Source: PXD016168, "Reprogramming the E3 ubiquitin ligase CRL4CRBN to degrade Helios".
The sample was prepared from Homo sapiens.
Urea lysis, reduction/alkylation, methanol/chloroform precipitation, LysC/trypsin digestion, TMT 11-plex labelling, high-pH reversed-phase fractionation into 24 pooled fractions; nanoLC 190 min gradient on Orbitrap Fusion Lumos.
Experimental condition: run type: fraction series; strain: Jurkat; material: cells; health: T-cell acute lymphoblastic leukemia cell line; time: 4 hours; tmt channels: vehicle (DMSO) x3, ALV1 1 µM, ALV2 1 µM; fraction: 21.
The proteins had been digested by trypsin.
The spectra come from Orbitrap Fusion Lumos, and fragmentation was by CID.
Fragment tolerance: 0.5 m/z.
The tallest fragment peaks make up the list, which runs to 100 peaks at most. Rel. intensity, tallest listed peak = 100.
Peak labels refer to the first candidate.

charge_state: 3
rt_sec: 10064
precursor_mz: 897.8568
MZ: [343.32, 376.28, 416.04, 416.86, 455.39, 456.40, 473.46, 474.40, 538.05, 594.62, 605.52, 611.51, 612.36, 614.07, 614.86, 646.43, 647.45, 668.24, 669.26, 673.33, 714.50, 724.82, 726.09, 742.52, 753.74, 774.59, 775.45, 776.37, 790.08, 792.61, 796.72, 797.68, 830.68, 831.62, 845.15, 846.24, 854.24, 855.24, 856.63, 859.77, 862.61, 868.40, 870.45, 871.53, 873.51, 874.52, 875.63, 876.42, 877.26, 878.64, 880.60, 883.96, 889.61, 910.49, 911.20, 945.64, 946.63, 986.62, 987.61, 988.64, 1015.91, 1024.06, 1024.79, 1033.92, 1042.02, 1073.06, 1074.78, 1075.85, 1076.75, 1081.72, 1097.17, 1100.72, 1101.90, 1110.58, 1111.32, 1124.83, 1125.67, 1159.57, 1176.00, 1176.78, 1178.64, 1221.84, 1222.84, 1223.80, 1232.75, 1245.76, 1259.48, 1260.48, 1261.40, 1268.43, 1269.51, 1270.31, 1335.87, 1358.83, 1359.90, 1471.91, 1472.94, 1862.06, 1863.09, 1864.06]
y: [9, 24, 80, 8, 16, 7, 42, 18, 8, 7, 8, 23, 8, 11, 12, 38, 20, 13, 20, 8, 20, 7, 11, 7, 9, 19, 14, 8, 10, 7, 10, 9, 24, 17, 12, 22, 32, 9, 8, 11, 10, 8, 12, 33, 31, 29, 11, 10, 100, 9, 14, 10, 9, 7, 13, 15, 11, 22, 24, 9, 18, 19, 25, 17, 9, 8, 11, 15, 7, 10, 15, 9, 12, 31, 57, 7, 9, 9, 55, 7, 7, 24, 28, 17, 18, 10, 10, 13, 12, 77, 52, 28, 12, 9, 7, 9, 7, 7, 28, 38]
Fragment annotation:
* 376.28 = y1+ +K(+229.16)
* 473.46 = y2+ +P
* 830.68 = y3+ +K(+229.16)
* 416.04 = y3++
* 945.64 = y4+ +D
* 1074.78 = y5+ +E
* 538.05 = y5++
* 1221.84 = y6+ +F
* 611.51 = y6++
* 724.82 = y8++ +LI
* 796.72 = y10++ +SG
* 910.49 = y12++ +IN
* 1124.83 = y16++
* 343.32 = b1+ +(+229.16)-I
* 646.43 = b4+ +TSD
* 774.59 = b5+ +Q
* 873.51 = b6+ +V
* 986.62 = b7+ +I
* 1100.72 = b8+ +N
* 594.62 = b9++ +S
* 1862.06 = b15+
* 1110.58 = b16++ +K(+229.16)
* 455.39 = y2-H2O+
* 614.07 = b10-H2O++
* 474.40 = y2+ M+1
* 647.45 = b4+ M+1
* 946.63 = y4+ M+1
Rank 1: (+229.16)-ITSDQVINSGLIFEDK(+229.16)PK(+229.16)
Confidence: near certain, 99%
Mods: a TMT 6/10/11-plex tag on the N-terminus, a TMT 6/10/11-plex tag on K16 and a TMT 6/10/11-plex tag on K18; Molecular formula: C113[13C]12H206N25[15N]3O36; Precursor mass error: +0.8 ppm; Cleavages seen: 15 of 17; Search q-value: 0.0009; Taxon: Homo sapiens; Order not shown by the fragments: S3-D4